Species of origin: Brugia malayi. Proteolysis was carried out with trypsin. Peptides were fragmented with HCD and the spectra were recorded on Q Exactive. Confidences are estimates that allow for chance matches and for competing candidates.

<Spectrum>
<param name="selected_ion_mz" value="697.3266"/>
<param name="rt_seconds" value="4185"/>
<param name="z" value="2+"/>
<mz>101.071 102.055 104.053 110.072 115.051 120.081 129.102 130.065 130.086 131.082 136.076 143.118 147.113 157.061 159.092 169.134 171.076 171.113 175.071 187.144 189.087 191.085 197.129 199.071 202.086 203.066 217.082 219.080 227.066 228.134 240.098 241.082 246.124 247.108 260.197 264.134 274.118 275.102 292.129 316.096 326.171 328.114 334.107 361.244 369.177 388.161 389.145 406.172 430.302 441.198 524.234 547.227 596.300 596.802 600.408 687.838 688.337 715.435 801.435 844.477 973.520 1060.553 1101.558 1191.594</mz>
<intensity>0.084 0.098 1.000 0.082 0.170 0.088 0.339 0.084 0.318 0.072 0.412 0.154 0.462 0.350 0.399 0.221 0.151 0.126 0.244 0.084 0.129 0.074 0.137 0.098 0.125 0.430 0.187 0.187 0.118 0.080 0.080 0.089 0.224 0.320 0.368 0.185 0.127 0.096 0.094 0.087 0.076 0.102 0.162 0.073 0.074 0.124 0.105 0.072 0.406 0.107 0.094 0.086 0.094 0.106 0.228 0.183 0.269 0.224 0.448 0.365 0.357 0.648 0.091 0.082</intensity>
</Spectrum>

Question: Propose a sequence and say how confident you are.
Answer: SDMSEEDGIGLLK
ID confidence: firm, 99%
Could also be: none in contention

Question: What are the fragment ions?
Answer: 102.055 -> Imm-E | 104.053 -> Imm-M | 129.102 -> y1-H2O | 130.086 -> y1-NH3 | 143.118 -> int. GI-CO | 147.113 -> y1 | 171.113 -> int. GI | 175.071 -> a2 | 189.087 -> int. SE-CO | 191.085 -> int. MS-CO | 199.071 -> int. SE-H2O | 203.066 -> b2 | 217.082 -> int. SE | 219.080 -> int. MS | 228.134 -> int. GIG | 260.197 -> y2 | 316.096 -> b3-H2O | 334.107 -> b3 | 430.302 -> y4 | 596.300 -> y11²⁺ | 596.802 -> y11²⁺+i | 600.408 -> y6 | 715.435 -> y7 | 844.477 -> y8 | 973.520 -> y9 | 1060.553 -> y10 | 1191.594 -> y11

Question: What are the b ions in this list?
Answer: b2 and b3.

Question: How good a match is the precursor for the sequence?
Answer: Calculated m/z: 697.3294; error: -4.0 ppm.

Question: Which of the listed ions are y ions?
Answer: y1, y2, y4, y6, y7, y8, y9, y10 and y11.